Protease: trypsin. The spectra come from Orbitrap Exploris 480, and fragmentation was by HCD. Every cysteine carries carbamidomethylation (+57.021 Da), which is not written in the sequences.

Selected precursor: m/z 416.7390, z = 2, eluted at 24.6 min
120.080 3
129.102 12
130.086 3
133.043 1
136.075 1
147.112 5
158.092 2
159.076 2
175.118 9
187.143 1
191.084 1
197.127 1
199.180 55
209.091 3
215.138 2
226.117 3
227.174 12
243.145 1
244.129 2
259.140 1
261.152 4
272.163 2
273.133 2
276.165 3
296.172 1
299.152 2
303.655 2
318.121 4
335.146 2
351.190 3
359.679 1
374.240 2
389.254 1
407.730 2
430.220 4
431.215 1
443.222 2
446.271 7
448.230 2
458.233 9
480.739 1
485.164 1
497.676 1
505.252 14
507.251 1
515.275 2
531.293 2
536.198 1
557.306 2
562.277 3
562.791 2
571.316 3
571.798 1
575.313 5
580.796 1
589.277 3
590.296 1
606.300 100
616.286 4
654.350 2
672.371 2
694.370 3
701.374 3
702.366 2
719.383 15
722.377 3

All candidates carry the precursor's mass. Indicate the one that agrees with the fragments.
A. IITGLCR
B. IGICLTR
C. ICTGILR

(A)
Matched b and y ion counts: 8 for A, 5 for B and 2 for C.

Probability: 99%
Fragment matches: y5 = 606.300, a2 = 199.180, y6 = 719.383, y4 = 505.252, b2 = 227.174, y1 = 175.118, y2-NH3 = 318.121, y3-H2O = 430.220, y5-NH3 = 589.277, y6-H2O = 701.374, y6-H2O++ = 351.190, y2 = 335.146, precursor-H2O++ = 407.730, y3 = 448.230, y1-NH3 = 158.092, TG internal = 159.076, IT internal = 215.138, y5++ = 303.655, IT-CO internal = 187.143, C(cam) immonium = 133.043, IT-H2O internal = 197.127